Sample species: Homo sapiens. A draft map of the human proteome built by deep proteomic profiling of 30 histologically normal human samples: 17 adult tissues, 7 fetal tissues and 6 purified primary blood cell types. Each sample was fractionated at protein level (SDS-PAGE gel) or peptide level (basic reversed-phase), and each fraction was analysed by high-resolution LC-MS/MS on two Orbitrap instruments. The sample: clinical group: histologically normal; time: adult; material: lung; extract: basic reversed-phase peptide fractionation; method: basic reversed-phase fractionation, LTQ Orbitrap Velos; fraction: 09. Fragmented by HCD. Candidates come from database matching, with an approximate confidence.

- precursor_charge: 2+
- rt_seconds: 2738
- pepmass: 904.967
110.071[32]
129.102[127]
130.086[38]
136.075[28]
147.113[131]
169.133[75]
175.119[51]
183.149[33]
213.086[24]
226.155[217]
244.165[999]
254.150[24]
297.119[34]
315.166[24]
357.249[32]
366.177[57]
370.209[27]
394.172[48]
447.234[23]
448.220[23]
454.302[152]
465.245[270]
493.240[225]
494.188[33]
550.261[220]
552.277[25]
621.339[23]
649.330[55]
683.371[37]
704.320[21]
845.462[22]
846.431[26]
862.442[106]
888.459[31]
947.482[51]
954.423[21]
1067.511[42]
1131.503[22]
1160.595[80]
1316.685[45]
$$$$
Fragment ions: y1 = 147.113, y2 = 244.165, y3 = 357.249, y4 = 454.302, y7 = 683.371, y8 = 846.431, y9 = 947.482, y11 = 1160.595, y13 = 1316.685, b3 = 297.119, b4 = 394.172, b5 = 493.240, b6 = 550.261, b7 = 649.330, b9 = 862.442, y1-H2O = 129.102, y1-NH3 = 130.086, y2-H2O = 226.155, a4 = 366.177, a5 = 465.245, a7 = 621.339, int DP = 213.086, int GPV = 254.150, int NVT = 315.166, int VGVN = 370.209, immonium Y = 136.075
Sequences that fit:
  [-17.0265]-QQGPVGVNVTYGGDPIPK - 0.99
Modified residues: cyclisation to pyroglutamate on the N-terminus
Chemical formula: C81H125N21O26
Calculated mass: 1807.9105 Da
Bond coverage: 12 of 17
Stretches of unproven order: Q1-G3, N8-V9, G12-D14